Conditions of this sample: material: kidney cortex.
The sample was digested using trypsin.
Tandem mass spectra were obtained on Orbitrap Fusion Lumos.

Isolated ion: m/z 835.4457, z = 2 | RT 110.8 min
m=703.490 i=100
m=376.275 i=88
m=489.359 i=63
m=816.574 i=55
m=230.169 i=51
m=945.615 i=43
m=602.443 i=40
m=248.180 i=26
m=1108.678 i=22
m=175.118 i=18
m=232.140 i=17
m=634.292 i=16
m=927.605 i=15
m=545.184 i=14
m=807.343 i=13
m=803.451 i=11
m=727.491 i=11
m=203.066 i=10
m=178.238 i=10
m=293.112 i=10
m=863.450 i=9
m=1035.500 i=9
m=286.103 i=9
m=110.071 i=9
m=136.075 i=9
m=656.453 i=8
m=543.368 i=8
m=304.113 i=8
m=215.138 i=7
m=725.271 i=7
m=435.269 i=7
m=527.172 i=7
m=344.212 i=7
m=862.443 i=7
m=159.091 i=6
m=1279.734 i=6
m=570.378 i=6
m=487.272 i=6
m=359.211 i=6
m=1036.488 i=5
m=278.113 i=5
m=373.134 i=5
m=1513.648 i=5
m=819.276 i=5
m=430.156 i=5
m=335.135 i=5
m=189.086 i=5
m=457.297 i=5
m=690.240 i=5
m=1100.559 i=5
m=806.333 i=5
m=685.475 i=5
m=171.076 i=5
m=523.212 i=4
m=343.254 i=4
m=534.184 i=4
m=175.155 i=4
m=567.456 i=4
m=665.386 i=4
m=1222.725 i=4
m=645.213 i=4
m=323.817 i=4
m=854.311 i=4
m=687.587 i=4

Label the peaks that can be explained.
y1 at 376.275, y2 at 489.359, y3 at 602.443, y4 at 703.490, y5 at 816.574, y6 at 945.615, y7 at 1108.678, y8 at 1222.725, y9 at 1279.734, b2 at 203.066, b3 at 304.113, b7 at 725.271, b8 at 854.311, y4-H2O at 685.475, y6-H2O at 927.605, b3-H2O at 286.103, b4-H2O at 373.134, b5-H2O at 430.156, b6-NH3 at 545.184, TS-H2O internal at 171.076, TS internal at 189.086, IT internal at 215.138, NY internal at 278.113, YE internal at 293.112, GNY internal at 335.135, Imm-Y at 136.075, whole tag at 230.169

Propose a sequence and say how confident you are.
SDTSGNYEITLLK[TMT6plex]
ID confidence: near certain, 99%
Runners-up: -

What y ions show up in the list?
y1, y2, y3, y4, y5, y6, y7, y8 and y9.

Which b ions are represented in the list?
b2, b3, b7 and b8.

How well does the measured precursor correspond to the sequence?
The calculated value is m/z 835.4459, and the resulting error is -0.3 ppm.

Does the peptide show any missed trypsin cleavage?
Zero missed sites.